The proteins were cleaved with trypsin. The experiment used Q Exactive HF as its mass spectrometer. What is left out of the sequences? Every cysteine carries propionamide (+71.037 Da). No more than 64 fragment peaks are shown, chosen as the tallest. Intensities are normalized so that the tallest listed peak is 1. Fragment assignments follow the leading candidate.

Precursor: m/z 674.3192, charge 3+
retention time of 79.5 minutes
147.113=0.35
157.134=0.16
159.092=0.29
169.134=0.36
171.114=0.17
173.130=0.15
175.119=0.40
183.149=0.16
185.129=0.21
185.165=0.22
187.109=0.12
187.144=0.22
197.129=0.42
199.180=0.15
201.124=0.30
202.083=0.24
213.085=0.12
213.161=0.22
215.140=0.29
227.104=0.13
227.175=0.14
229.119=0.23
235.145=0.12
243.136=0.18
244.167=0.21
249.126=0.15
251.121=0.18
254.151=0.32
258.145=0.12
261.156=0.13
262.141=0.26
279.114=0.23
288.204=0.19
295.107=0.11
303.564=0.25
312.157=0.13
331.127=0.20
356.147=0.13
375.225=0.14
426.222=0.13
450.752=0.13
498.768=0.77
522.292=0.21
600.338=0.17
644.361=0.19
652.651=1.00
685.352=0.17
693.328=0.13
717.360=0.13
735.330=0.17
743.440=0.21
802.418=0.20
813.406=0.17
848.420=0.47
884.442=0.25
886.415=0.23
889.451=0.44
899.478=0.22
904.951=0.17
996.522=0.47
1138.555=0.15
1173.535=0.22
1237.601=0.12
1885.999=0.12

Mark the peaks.
m/z 147.113: y1
m/z 202.083: b2
m/z 262.141: y2
m/z 331.127: b3
m/z 375.225: y3
m/z 522.292: y4
m/z 685.352: y5
m/z 735.330: b6
m/z 813.406: y6
m/z 848.420: b7
m/z 884.442: y7
m/z 1173.535: y9

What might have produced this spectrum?
SNEYQLIDCAQYFLDK
Estimated confidence: 90%
Alternatives: -

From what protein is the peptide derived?
Guanine nucleotide-binding protein G(s) subunit alpha isoforms short (GNAS, P04896), residues 166 to 181.

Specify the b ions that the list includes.
b2, b3, b6 and b7.